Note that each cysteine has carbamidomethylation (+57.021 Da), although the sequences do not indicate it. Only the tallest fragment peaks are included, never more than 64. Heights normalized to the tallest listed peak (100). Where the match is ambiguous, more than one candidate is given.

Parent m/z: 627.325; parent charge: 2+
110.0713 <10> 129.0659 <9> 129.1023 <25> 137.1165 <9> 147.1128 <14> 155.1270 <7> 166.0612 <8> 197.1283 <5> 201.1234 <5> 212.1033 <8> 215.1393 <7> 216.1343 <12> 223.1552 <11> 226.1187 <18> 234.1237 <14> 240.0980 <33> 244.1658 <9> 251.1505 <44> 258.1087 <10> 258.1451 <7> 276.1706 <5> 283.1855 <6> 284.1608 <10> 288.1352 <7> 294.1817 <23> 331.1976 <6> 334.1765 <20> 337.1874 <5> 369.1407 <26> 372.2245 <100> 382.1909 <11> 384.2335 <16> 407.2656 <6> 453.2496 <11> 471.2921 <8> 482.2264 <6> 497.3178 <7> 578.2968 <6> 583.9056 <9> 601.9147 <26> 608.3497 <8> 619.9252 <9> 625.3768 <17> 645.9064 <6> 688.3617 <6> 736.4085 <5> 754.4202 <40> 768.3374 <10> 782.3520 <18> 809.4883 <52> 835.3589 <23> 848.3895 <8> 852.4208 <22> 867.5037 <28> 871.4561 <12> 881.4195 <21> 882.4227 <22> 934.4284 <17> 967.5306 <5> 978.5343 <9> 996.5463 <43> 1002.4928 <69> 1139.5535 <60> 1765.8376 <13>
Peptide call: EQELEQLTQK(+8) (99%)
Explained intensity: 24%; Precursor neutral mass: 1252.635 Da; Residues whose order the peaks leave open: E1-Q2
Matched peaks: y1+ (155.13) | y2+ (283.19) | y3+ (384.23) | y4+ (497.32) | y5+ (625.38) | y6+ (754.42) | y7+ (867.50) | y8+ (996.55) | b2+ (258.11) | y1-H2O+ (137.12) | y5-NH3+ (608.35) | y6-H2O+ (736.41) | y8-H2O+ (978.53) | b2-H2O+ (240.10) | b3-H2O+ (369.14) | b4-H2O+ (482.23)

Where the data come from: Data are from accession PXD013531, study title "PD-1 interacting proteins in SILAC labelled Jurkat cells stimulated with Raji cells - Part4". Sample from Homo sapiens. Jurkat-PD-1-OST cells mixed with SILAC heavy (Lys8/Arg10) Raji cells plus SEE, lysed in n-dodecyl-β-maltoside, Strep-Tactin affinity purification, trypsin digestion; Orbitrap Fusion Lumos HCD data-dependent acquisition. The sample: strain: Jurkat T cells with heavy-labelled Raji B cells; material: PD-1-OST affinity-purified complexes from cell lysate; extract: Strep-Tactin affinity purification. Proteins were proteolysed with trypsin. Measurements were performed with Orbitrap Fusion Lumos as the instrument. The software merged each recognised isotope cluster into one peak at charge 1.